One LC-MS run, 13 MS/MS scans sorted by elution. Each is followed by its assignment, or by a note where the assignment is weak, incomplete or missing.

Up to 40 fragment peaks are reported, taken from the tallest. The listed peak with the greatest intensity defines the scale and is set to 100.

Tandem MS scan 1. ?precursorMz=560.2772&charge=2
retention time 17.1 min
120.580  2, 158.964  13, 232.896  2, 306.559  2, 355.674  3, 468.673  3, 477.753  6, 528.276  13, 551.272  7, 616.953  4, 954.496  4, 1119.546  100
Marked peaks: nothing assigned
Top hit: not identified

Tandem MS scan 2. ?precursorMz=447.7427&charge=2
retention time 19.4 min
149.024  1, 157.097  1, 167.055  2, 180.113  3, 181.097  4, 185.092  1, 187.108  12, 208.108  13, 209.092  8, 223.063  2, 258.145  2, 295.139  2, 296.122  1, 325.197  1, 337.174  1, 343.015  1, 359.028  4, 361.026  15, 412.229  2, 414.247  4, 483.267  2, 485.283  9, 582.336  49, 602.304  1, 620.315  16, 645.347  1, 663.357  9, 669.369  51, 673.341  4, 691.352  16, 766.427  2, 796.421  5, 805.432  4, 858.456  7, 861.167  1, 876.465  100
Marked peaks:
mz,ion
157.097,internal PS-CO
185.092,internal PS
187.108,y2
208.108,b2-H2O
209.092,b2-NH3
258.145,y3
295.139,b3-H2O
296.122,b3-NH3
325.197,internal PAR
412.229,internal SPAR
414.247,y4
485.283,y5
582.336,y6
620.315,b6-NH3
669.369,y7
691.352,b7-NH3
766.427,y8
805.432,b8
Top hit: QPSPARAPA
Confidence: near certain, 99%
Also possible: none found
Monoisotopic mass: 893.4719 Da
Error: -1.2 ppm
Share of listed intensity explained: 55%
Backbone bonds with an ion: 8 of 8

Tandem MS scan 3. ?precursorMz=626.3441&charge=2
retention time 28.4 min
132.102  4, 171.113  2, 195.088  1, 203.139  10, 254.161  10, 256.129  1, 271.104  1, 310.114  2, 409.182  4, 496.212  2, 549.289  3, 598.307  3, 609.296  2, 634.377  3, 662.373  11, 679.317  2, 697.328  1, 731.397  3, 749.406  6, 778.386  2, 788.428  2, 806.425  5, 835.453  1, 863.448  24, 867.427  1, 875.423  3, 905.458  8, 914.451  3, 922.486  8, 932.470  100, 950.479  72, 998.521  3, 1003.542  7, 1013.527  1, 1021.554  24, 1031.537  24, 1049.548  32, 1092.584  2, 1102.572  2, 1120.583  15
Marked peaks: nothing assigned
Top hit: no reliable match

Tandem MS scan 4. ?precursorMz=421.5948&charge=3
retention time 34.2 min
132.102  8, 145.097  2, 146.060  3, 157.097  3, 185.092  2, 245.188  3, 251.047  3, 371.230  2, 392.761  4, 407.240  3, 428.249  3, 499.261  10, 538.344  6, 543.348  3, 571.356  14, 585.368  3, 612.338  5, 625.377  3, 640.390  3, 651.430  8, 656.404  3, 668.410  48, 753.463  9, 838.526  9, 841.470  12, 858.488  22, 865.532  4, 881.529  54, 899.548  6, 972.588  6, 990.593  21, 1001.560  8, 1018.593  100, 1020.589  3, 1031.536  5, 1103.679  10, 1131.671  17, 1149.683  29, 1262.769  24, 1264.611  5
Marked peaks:
mz,ion
132.102,y1
157.097,internal PS-CO
185.092,internal PS
245.188,y2
499.261,b5
538.344,y4
612.338,b6
651.430,y5
881.529,b8
990.593,a9
1001.560,b9-NH3
1018.593,b9
1103.679,a10
1131.671,b10
1262.769,precursor
Top hit: RPSTGLLRHIL
Confidence: very likely, 95%
Also possible: none found
Monoisotopic mass: 1261.7619 Da
Error: +0.5 ppm
Share of listed intensity explained: 58%
Backbone bonds with an ion: 6 of 10

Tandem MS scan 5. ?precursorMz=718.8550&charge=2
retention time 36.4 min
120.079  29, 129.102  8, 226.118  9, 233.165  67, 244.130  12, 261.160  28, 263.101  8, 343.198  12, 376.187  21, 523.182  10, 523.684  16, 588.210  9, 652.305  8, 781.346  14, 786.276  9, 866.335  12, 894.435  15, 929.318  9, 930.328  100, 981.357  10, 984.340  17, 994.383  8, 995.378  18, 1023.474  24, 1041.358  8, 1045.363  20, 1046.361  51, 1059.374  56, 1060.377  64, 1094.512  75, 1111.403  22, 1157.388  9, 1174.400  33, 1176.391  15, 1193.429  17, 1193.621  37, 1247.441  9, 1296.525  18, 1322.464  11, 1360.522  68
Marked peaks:
mz,ion
120.079,F immonium
226.118,b2-H2O
244.130,b2
343.198,b3
652.305,y5
781.346,y6
894.435,y7
1023.474,y8
1094.512,y9
Top hit: DKVAELENSEFR
Confidence: near certain, 98%
Also possible: none found
Monoisotopic mass: 1435.6943 Da
Error: +0.8 ppm
Share of listed intensity explained: 20%
Backbone bonds with an ion: 6 of 11

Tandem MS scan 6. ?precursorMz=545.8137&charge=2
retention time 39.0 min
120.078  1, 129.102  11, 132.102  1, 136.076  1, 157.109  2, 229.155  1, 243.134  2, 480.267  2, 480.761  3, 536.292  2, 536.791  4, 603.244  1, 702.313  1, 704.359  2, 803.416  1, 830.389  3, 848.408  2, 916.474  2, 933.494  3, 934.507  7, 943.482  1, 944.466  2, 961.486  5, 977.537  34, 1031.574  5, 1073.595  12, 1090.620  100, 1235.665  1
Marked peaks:
mz,ion
120.078,F immonium
132.102,y1
480.267,b8++
704.359,b6
803.416,b7
934.507,y8
1090.620,precursor
Top hit: RPTMAFVRL
Confidence: very likely, 90%
Also possible: none found
Monoisotopic mass: 1089.6117 Da
Error: +1.0 ppm
Share of listed intensity explained: 54%
Backbone bonds with an ion: 4 of 8

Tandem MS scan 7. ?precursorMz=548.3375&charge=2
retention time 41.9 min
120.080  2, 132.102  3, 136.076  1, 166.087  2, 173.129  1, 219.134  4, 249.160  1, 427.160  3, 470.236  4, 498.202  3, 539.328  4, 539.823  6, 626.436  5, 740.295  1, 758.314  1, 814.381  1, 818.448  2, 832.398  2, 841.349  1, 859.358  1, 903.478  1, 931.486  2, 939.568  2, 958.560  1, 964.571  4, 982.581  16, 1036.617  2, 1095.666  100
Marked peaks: nothing assigned
Top hit: no peptide assigned

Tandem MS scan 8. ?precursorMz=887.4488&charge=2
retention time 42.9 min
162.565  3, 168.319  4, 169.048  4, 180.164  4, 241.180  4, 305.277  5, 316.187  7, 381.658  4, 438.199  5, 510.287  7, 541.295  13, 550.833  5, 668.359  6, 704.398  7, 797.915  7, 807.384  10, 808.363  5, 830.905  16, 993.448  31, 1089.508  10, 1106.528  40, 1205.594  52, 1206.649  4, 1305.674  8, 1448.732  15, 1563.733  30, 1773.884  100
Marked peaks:
mz,ion
668.359,b7
808.363,y6
830.905,y15++
993.448,y8
1089.508,y9-NH3
1106.528,y9
1205.594,y10
1448.732,y13
1563.733,y14
1773.884,precursor
Top hit: LPDGSVVINARNQNNY
Confidence: very likely, 90%
Also possible: none found
Monoisotopic mass: 1772.8806 Da
Error: +1.4 ppm
Share of listed intensity explained: 75%
Backbone bonds with an ion: 7 of 15

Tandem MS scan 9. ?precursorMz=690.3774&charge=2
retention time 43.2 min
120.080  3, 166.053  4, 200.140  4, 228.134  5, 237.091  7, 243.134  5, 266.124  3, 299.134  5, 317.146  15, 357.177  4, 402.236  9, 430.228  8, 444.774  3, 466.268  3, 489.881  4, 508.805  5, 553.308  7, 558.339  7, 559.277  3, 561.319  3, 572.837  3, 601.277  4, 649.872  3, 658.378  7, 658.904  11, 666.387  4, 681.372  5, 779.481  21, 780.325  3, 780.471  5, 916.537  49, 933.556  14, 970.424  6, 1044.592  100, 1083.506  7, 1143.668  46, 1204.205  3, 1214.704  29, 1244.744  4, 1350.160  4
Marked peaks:
mz,ion
166.053,y1
200.140,internal QV-CO
228.134,internal QV
237.091,y2
266.124,internal HQ
553.308,b5
601.277,y5
658.378,precursor-CH4SO++
666.387,b6
681.372,precursor-H2O++
779.481,b7
916.537,b8
1044.592,b9
1143.668,b10
1214.704,b11
Top hit: APRLDILHQVAM[Oxidation]
Confidence: near certain, 99%
Also possible: none found
Monoisotopic mass: 1378.7391 Da
Error: +0.8 ppm
Share of listed intensity explained: 68%
Backbone bonds with an ion: 7 of 11

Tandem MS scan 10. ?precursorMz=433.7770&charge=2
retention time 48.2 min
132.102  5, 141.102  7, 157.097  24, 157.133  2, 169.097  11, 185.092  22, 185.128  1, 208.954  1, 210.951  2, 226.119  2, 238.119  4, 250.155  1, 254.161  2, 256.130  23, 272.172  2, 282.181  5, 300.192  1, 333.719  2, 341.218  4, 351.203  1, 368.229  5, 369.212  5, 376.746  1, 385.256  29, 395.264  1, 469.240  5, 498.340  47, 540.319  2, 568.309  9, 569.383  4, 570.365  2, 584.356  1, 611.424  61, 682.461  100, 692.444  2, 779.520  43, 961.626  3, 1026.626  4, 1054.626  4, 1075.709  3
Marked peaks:
mz,ion
132.102,y1
141.102,internal PA-CO
157.097,a2
157.133,internal AI-CO
169.097,internal PA
185.092,b2
185.128,internal AI
238.119,b3-H2O
254.161,internal PR
256.130,b3
282.181,internal PAI
341.218,a4
351.203,b4-H2O
368.229,b7++
369.212,b4
385.256,y3
395.264,internal PAIL
498.340,y4
611.424,y5
682.461,y6
779.520,y7
Top hit: SPAILPRL
Confidence: very likely, 95%
Also possible: none found
Monoisotopic mass: 865.5385 Da
Error: +1.0 ppm
Share of listed intensity explained: 88%
Backbone bonds with an ion: 6 of 7

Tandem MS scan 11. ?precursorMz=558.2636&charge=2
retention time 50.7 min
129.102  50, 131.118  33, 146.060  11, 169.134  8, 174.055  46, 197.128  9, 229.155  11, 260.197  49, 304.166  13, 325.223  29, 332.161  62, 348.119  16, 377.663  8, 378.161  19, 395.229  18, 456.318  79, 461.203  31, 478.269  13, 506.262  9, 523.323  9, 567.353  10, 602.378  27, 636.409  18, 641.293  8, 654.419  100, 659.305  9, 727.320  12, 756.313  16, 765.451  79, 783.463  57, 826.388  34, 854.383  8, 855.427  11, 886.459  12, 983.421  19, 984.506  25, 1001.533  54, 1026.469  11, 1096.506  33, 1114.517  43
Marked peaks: nothing assigned
Top hit: no reliable match

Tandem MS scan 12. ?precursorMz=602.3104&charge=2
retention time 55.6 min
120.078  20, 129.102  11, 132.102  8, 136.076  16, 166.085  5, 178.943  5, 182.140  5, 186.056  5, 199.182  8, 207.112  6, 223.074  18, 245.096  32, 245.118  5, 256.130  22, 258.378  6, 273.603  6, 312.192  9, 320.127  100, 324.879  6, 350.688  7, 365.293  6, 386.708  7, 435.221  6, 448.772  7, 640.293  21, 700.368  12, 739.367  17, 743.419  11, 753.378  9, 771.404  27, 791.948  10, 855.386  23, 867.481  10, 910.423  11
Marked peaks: nothing assigned
Top hit: no reliable match

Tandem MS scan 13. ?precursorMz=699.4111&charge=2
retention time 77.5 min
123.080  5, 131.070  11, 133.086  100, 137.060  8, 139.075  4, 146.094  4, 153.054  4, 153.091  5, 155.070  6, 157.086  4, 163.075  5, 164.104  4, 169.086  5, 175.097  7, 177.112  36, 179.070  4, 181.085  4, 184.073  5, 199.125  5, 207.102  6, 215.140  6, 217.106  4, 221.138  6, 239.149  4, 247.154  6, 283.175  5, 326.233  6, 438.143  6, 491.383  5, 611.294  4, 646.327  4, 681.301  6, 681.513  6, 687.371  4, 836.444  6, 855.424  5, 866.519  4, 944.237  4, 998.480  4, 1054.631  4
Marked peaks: nothing assigned
Top hit: unidentified

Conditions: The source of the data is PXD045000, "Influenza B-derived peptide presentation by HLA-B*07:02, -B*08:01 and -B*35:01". Derived from Homo sapiens. Sample conditions: strain: C1R.B*07:02; material: B-lymphoblastoid cells; genotype: transfected with HLA-B*07:02; treatment: uninfected; extract: HLA class I peptides immunopurified with W6/32 antibody; fraction: pool 4. Keep in mind that nobody digested this sample with a protease before measuring it. Run on Q Exactive.